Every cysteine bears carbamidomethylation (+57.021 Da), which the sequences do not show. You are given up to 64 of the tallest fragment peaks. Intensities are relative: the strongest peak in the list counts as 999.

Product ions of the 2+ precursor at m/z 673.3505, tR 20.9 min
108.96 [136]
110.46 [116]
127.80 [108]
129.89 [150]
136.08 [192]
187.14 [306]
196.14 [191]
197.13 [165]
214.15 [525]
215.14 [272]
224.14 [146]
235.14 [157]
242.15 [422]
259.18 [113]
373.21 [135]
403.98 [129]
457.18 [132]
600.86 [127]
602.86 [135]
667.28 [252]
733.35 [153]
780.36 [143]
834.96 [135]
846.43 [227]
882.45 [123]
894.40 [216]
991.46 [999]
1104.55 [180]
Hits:
#1 QILPNLCASSSR: high, 90%
Modified residues: only the fixed ones
Elemental formula: C55H96N18O19S
Calculated mass: 1344.6820 Da
Error: +3.3 ppm
Share of listed intensity explained: 47%
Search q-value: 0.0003
Precursor neutral mass: 1344.686 Da
Residues whose order the peaks leave open: Q1-I2, C7-R12
What each peak is: 667.28 is y_6, 780.36 is y_7, 894.40 is y_8, 991.46 is y_9, 1104.55 is y_10, 242.15 is b_2, 224.14 is b_2-H2O, 214.15 is a_2

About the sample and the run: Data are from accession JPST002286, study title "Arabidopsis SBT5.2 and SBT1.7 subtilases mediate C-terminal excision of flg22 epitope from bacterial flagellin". Recorded for this sample: organism: Arabidopsis thaliana; strain: Columbia; material: native 2D gel piece of submerged culture medium; genotype: wild type; medium: B5 liquid medium with 1% sucrose; extract: in-gel Lys-C/trypsin digest. Proteins were proteolysed with trypsin. Instrument and fragmentation method: Q Exactive, HCD.